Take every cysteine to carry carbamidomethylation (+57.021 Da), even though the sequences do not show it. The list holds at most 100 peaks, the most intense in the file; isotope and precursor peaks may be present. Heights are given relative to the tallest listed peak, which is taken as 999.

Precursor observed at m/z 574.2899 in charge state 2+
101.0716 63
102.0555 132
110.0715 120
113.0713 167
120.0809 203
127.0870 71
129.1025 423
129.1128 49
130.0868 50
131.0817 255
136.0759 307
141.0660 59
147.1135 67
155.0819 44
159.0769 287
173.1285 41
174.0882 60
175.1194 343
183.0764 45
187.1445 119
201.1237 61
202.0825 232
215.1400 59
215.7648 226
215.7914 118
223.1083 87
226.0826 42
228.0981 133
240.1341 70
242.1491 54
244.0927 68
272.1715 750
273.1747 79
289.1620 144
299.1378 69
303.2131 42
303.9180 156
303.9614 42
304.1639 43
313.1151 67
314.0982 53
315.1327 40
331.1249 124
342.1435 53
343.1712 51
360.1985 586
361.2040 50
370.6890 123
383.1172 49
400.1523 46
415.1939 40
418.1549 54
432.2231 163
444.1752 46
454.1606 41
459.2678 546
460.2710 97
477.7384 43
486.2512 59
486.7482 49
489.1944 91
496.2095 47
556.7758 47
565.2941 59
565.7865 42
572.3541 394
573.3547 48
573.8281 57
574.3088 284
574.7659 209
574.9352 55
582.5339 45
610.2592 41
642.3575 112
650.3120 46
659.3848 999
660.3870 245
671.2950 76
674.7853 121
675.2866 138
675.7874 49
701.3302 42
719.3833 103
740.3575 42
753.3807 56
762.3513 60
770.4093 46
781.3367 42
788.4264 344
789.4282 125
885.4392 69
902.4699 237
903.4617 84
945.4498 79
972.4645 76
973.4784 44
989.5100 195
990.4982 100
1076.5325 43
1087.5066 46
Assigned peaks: 659.3848 = y6; 360.1985 = y3; 459.2678 = y4; 572.3541 = y5; 788.4264 = y7; 175.1194 = y1; 159.0769 = b2; 131.0817 = a2; 660.3870 = y6 iso1; 902.4699 = y8; 202.0825 = int(SN); 989.5100 = y9; 289.1620 = y2; 228.0981 = b3-H2O; 102.0555 = immonium E; 789.4282 = y7 iso1; 331.1249 = int(SNE); 642.3575 = y6-NH3; 460.2710 = y4 iso1; 489.1944 = b5; 671.2950 = b7-H2O; 885.4392 = y8-NH3; 244.0927 = int(NE); 313.1151 = int(SNE-H2O); 201.1237 = int(SL); 174.0882 = int(SN-CO); 486.2512 = y9-H2O^2; 141.0660 = b2-H2O; 418.1549 = int(SSNE); 342.1435 = b4-H2O; 343.1712 = y3-NH3; 361.2040 = y3 iso1; 486.7482 = y9-H2O^2 iso1; 129.1128 = immonium R; 573.3547 = y5 iso1; 770.4093 = y7-H2O; 1076.5325 = y10; 226.0826 = int(NE-H2O); 173.1285 = int(SL-CO)
Shortlist:
1. ASSNESLVANR, 0.99
Mods: none; Precursor mass error: +2.0 ppm; Backbone bonds with an ion: 10 of 10; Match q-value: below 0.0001; Protein: Lamina-associated polypeptide 2, isoforms beta/delta/epsilon/gamma (Tmpo, Q61029); Residues: 286-296; Species: Mus musculus; Measured neutral mass: 1146.565 Da; Order taken from the database: none

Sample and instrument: Sample origin: Mus musculus. MTBE/MeOH/NH4Cl extraction; protein pellet lysed in urea, reduced, alkylated, trypsin digested, C18 desalted; nanoLC Q Exactive HF-X, DDA, positive mode. Sample conditions: genotype: wild type; health: healthy. The proteins were cleaved with trypsin. Mass spectrometer: Q Exactive HF-X. Fragmentation method: HCD.